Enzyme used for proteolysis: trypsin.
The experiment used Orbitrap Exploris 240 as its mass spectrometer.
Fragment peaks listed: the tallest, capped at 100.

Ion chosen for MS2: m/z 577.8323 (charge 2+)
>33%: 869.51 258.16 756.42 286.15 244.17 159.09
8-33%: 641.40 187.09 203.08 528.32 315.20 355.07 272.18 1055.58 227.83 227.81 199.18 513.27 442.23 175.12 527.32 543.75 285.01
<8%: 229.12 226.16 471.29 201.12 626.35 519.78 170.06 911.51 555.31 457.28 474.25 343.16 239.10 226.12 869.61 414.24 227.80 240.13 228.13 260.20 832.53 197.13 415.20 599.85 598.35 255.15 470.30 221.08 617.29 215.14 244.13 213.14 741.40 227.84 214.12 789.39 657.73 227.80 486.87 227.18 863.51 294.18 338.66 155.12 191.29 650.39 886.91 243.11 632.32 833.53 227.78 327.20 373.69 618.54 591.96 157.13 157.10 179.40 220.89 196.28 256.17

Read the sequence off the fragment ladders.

Neutral mass 1153.650 Da (precursor m/z 577.8323, 2+).

y-ion ladder, read starting at the C-terminus, from H2O plus a proton (19.018):
y2 244.17: +225.15 = possibly K + P (order not shown)
y3 315.20: +71.03 = A
y ion 471.29: +156.09 = possibly R, or G + V (order not shown)
y ion 528.32: +57.03 = G
y ion 641.40: +113.08 = L/I
y ion 756.42: +115.02 = D
y ion 869.51: +113.09 = L/I
y ion 1055.58: +186.07 = W
Going from the last y ion to the whole peptide (MH+): 99.08 = V

Stepping through the b ions from the N-terminus, beginning from a proton (1.007):
b2 286.15: +285.14 = possibly E + R, or V + W (order not shown)
b ion 741.40: +455.25 = a stretch of undetermined residues

From b 741.40, y 471.29 and the neutral mass: 57.03 = G
From b 741.40, y 315.20 and the neutral mass: 99.06 = V

So far the sequence reads VWLDLGGVA[gap 225.15], with masses in place of the unread parts. L is written for L/I.

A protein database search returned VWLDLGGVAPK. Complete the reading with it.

PK weighs 225.148, for the gap of 225.15.
Whole peptide: calculated 1153.650 Da, measured 1153.650.

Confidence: very high
Ion assignments:
157.10,internal GV
159.09,W immonium
201.12,internal LD-CO
214.12,internal GGV
226.16,y2-H2O
228.13,internal LGG
229.12,internal LD
244.17,y2
258.16,a2
286.15,b2
315.20,y3
327.20,internal LGGV
343.16,internal DLGG
415.20,internal WLD
471.29,y5
519.78,y10-NH3++
528.32,y6
641.40,y7
741.40,b7
756.42,y8
869.51,y9
1055.58,y10